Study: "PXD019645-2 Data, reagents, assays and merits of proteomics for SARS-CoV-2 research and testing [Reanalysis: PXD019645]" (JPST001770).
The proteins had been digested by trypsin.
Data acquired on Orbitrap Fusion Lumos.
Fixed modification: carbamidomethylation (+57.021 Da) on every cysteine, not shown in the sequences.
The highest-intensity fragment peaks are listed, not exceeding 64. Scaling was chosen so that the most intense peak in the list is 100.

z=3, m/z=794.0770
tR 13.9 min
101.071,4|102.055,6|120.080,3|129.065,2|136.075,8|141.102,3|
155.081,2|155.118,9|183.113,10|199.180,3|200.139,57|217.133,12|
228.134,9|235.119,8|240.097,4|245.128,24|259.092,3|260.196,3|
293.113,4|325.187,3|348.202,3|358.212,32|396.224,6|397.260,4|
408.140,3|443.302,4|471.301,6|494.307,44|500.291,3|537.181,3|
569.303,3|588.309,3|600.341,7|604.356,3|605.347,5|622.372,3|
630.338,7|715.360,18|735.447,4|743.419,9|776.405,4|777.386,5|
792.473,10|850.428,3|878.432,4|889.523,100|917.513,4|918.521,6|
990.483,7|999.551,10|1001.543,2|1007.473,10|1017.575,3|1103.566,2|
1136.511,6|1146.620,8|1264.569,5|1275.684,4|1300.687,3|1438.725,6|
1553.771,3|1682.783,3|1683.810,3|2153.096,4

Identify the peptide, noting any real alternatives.
NLPFLIEDYEEQPGLQPHIK
How sure: very high, 99%

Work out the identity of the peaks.
y8 = 889.523; a2 = 200.139; y4 = 494.307; internal LPF = 358.212; internal PF = 245.128; internal PFLIED = 715.360; internal PF-CO = 217.133; y7 = 792.473; b2 = 228.134; y10 = 1146.620; internal PH = 235.119; imm Y = 136.075; internal PFLIE = 600.341; internal PGLQPH = 630.338; imm E = 102.055; internal QPGL = 396.224; y12 = 1438.725; y5-NH3 = 605.347; y13++ = 777.386; y18 = 2153.096; imm Q = 101.071; y3 = 397.260; y6 = 735.447; y11 = 1275.684; internal YE = 293.113; b3 = 325.187; internal EDY = 408.140; imm F = 120.080; y5 = 622.372; y9 = 1017.575; y2 = 260.196; y13 = 1553.771; internal PHI = 348.202; internal EE = 259.092; y14 = 1682.783; internal EDYE = 537.181; internal PG = 155.081

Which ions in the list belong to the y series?
y2, y3, y4, y5, y6, y7, y8, y9, y10, y11, y12, y13, y14 and y18.

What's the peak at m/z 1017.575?
The peak at m/z 1017.575 is the ion y9, which here means the last 9 residues (QPGLQPHIK), charge 1+.

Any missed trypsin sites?
None.